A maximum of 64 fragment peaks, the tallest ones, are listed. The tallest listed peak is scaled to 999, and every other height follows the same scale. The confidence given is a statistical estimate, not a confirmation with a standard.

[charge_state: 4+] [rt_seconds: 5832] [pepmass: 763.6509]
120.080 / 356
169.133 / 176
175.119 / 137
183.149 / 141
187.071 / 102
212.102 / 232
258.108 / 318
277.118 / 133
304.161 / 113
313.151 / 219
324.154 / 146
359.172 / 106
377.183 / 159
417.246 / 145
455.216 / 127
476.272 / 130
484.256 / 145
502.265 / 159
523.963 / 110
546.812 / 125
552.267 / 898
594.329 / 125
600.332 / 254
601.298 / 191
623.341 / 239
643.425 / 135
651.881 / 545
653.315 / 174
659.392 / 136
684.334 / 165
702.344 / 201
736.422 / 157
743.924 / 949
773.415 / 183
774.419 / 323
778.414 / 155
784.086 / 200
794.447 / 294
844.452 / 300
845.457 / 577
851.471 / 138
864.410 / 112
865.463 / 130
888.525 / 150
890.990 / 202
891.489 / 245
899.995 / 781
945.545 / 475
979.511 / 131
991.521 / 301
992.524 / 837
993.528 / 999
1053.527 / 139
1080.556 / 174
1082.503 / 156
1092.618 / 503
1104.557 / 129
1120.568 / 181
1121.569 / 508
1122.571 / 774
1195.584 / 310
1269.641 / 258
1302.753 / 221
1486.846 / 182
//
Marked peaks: 120.080 immonium F, 313.151 int. PNT, 324.154 int. PPE, 455.216 int. PELD, 502.265 int. PVGFT, 546.812 y11++, 552.267 int. PPELD, 600.332 y18+++, 601.298 b6+, 643.425 y6+, 651.881 y13++, 684.334 b7-H2O+, 702.344 b7+, 743.924 y15++, 784.086 y23+++, 794.447 y16++, 851.471 y17++, 888.525 y9+, 890.990 y18-H2O++, 891.489 y18-NH3++, 899.995 y18++, 945.545 y10+, 1092.618 y11+, 1120.568 b11-H2O+, 1302.753 y13+, 1486.846 y15+
Candidates:
1. EAPVGFTPPELDPNTPSPIFGGSTGGLLRK: strong, 90%
Modified residues: none
Elemental formula: C138H215N35O43
Monoisotopic mass: 3050.5713 Da
Precursor error: +1.0 ppm
Intensity explained: 46%
Cleavages seen: 11 of 29
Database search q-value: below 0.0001
Protein match: Photosystem I reaction center subunit II, chloroplastic (KIW84_046436, A0A9D4XR09)
Location: 60-89
Probable co-eluting peptide: ADAFEFADQILER (2+, m/z 762.87): 175.119 y1+, 187.071 b2+, 258.108 b3+, 304.161 y2+, 417.246 y3+, 773.415 y6+, 844.452 y7+, 991.521 y8+

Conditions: Source organism: Lathyrus oleraceus. Sample details: material: chloroplast membrane fraction; extract: sucrose gradient membrane fraction, in-gel tryptic digest. The digesting enzyme was trypsin. Note that the instrument was Orbitrap Eclipse.